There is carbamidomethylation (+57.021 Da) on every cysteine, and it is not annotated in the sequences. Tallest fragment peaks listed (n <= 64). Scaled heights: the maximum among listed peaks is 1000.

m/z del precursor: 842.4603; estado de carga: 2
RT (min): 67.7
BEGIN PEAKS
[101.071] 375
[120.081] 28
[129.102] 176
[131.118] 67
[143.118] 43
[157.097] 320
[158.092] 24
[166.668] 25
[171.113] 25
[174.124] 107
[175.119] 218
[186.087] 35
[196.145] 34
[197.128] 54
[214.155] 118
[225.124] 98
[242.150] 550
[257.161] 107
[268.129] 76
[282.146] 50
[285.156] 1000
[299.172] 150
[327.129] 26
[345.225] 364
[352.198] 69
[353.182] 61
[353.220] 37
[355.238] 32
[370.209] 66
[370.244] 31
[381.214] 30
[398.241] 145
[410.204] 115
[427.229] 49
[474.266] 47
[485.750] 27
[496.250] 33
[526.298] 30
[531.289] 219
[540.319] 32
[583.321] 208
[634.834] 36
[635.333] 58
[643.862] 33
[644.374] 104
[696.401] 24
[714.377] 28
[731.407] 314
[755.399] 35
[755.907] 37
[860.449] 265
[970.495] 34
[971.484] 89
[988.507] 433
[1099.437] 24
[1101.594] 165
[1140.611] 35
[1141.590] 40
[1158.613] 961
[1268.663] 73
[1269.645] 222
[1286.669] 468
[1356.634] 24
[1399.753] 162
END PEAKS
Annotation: y1 +R 175.119 | y3 +GI 345.225 | y4 +E 474.266 | y5 +G 531.289 | y6 +L 644.374 | y7 +S 731.407 | y8 +E 860.449 | y9 +Q 988.507 | y10 +L 1101.594 | y11 +G 1158.613 | y12 +Q 1286.669 | y13 +I 1399.753 | b1 +(carb)-L 157.097 | b2 +Q 285.156 | b3 +I 398.241 | b4 +Q 526.298 | b5 +G 583.321 | b6 +L 696.401 | y1-17 158.092 | y7-17 714.377 | y9-18 970.495 | y9-17 971.484 | y9-18^2 485.750 | y11-18 1140.611 | y11-17 1141.590 | y12-18 1268.663 | y12-17 1269.645 | y12-18^2 634.834 | y14-18^2 755.399 | b2-17 268.129 | b3-17 381.214 | a1 129.102 | a2 257.161 | a3 370.244 | internal GL-28 143.118 | internal GL 171.113 | internal QG 186.087 | internal QI-28 214.155 | internal QI 242.150 | internal IQG 299.172 | internal QIQ 370.209 | internal QIQG 427.229 | imm(Q) 101.071 | y14-18^2 iso1 755.907
Interpretation: (carb)-LQIQGLQESLGEGIR
Chance of being right: 99%
Modified residues: carbamylation on the N-terminus
Molecular formula: C71H122N22O25
Share of listed intensity explained: 89%
Protein match: Glycine N-acyltransferase-like protein 1 (GLYATL1, Q969I3)
Species: Homo sapiens
Measured neutral mass: 1682.906 Da
Residues whose order the peaks leave open: G13-I14

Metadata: In terms of species, the sample is from Homo sapiens. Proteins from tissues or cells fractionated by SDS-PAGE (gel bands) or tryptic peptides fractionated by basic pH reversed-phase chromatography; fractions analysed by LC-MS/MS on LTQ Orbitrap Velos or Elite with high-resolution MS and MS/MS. Conditions of this sample: clinical group: histologically normal; time: adult; material: kidney; extract: basic reversed-phase peptide fractionation; method: basic reversed-phase fractionation, LTQ Orbitrap Velos; fraction: 18. Peptides were generated by digestion with trypsin. The data were collected using HCD fragmentation.